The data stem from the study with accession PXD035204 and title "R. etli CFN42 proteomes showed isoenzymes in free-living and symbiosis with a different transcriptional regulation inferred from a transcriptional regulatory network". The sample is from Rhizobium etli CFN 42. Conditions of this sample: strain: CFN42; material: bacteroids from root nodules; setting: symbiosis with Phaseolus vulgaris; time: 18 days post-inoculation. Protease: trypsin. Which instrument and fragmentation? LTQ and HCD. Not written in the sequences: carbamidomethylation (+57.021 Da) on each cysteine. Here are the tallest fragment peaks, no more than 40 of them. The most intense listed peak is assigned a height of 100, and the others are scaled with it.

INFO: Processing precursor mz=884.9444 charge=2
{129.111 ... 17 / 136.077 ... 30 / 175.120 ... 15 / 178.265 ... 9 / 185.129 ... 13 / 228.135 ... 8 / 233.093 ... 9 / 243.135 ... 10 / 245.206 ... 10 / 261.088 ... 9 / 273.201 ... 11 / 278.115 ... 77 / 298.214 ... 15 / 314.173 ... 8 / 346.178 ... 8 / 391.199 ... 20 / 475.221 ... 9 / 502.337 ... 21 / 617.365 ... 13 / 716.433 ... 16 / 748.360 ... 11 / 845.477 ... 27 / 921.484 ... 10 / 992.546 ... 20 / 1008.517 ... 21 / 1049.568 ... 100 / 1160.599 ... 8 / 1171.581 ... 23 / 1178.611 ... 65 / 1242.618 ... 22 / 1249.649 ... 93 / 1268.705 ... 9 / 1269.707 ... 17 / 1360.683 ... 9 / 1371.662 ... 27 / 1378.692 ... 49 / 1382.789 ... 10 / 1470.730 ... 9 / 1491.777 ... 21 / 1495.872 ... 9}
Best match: YNLEAEGFEVDTILR, probability 99%
Molecular formula: C79H121N19O27
Calculated monoisotopic mass: 1767.8679 Da
Error: +3.6 ppm
Explained intensity: 70%
Bonds covered: 11 of 14
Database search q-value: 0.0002
Organism: Rhizobium etli
Measured neutral mass: 1767.874 Da
Peak labels:
136.077,imm Y
175.120,y1
228.135,int(NL)
243.135,int(LE)
261.088,b2-17
278.115,b2
314.173,int(LEA)
391.199,b3
502.337,y4
617.365,y5
716.433,y6
845.477,y7
992.546,y8
1049.568,y9
1160.599,y10-18
1178.611,y10
1249.649,y11
1360.683,y12-18
1378.692,y12
1491.777,y13